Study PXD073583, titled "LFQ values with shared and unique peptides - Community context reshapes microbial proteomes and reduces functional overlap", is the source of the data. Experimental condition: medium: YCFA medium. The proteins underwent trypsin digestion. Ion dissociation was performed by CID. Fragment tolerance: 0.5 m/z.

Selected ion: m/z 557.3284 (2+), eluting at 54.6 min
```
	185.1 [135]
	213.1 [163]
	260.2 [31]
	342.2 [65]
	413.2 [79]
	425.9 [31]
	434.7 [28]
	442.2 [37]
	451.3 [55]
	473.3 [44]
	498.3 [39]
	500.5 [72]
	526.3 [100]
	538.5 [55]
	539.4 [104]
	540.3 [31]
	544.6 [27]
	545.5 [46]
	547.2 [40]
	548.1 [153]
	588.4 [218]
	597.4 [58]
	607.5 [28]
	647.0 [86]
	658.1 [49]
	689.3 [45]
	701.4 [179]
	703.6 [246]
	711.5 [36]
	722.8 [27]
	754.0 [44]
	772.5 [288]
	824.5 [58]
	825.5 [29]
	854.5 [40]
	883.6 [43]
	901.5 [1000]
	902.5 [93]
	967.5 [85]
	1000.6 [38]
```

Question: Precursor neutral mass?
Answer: The value is 1112.642 Da, the product of (m/z − 1.00728) and 2.

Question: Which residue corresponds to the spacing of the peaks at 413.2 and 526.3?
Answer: Taking the difference yields 113.1, in agreement with leucine or isoleucine (L/I), residue mass 113.1.

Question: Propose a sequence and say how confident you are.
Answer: IVEALDNVLK (prob. 0.99)

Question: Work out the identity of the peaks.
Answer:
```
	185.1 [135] [a2]
	213.1 [163] [b2]
	260.2 [31] [y2]
	342.2 [65] [none]
	413.2 [79] [b4]
	425.9 [31] [none]
	434.7 [28] [none]
	442.2 [37] [none]
	451.3 [55] [y8^2]
	473.3 [44] [y4]
	498.3 [39] [a5]
	500.5 [72] [none]
	526.3 [100] [b5]
	538.5 [55] [none]
	539.4 [104] [none]
	540.3 [31] [none]
	544.6 [27] [none]
	545.5 [46] [none]
	547.2 [40] [none]
	548.1 [153] [precursor-H2O^2]
	588.4 [218] [y5]
	597.4 [58] [none]
	607.5 [28] [none]
	647.0 [86] [none]
	658.1 [49] [none]
	689.3 [45] [none]
	701.4 [179] [y6]
	703.6 [246] [none]
	711.5 [36] [none]
	722.8 [27] [none]
	754.0 [44] [none]
	772.5 [288] [y7]
	824.5 [58] [none]
	825.5 [29] [none]
	854.5 [40] [b8]
	883.6 [43] [y8-H2O]
	901.5 [1000] [y8]
	902.5 [93] [y8 M+1]
	967.5 [85] [b9]
	1000.6 [38] [y9]
```